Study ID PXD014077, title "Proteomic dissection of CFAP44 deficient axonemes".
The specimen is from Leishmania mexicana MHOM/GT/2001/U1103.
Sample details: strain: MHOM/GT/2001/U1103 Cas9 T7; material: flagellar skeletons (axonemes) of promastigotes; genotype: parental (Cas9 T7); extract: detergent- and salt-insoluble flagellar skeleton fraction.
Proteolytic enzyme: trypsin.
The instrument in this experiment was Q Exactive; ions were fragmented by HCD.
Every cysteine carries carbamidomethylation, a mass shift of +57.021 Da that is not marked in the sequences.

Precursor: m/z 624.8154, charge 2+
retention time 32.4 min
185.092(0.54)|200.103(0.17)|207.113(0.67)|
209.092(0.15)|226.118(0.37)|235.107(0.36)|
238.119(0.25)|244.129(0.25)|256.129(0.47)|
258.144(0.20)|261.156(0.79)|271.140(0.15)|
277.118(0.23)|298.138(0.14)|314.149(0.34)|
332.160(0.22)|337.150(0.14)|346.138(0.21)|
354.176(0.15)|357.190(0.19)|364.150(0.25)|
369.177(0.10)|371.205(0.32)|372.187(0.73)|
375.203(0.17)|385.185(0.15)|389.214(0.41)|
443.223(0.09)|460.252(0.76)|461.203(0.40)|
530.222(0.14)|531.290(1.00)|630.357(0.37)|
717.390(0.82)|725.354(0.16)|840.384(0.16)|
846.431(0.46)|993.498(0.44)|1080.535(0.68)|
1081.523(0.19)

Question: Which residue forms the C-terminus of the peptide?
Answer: Lysine, i.e. K.

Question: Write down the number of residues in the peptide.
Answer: 12 residues.

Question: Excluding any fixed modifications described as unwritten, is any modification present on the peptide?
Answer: Negative.

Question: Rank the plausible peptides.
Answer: APSFESVAAQNK [0.99]

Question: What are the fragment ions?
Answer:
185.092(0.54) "internal PS"|200.103(0.17) "internal AQ"|207.113(0.67) "internal SF-CO"|
209.092(0.15) "?"|226.118(0.37) "?"|235.107(0.36) "internal SF"|
238.119(0.25) "b3-H2O"|244.129(0.25) "y2-NH3"|256.129(0.47) "b3"|
258.144(0.20) "internal SVA"|261.156(0.79) "y2"|271.140(0.15) "internal AAQ"|
277.118(0.23) "internal FE"|298.138(0.14) "?"|314.149(0.34) "internal PSF-H2O"|
332.160(0.22) "internal PSF"|337.150(0.14) "?"|346.138(0.21) "internal SFE-H2O"|
354.176(0.15) "?"|357.190(0.19) "?"|364.150(0.25) "internal SFE"|
369.177(0.10) "?"|371.205(0.32) "y3-H2O"|372.187(0.73) "y3-NH3"|
375.203(0.17) "?"|385.185(0.15) "b4-H2O"|389.214(0.41) "y3"|
443.223(0.09) "y4-NH3"|460.252(0.76) "y4"|461.203(0.40) "internal PSFE"|
530.222(0.14) "?"|531.290(1.00) "y5"|630.357(0.37) "y6"|
717.390(0.82) "y7"|725.354(0.16) "?"|840.384(0.16) "?"|
846.431(0.46) "y8"|993.498(0.44) "y9"|1080.535(0.68) "y10"|
1081.523(0.19) "?"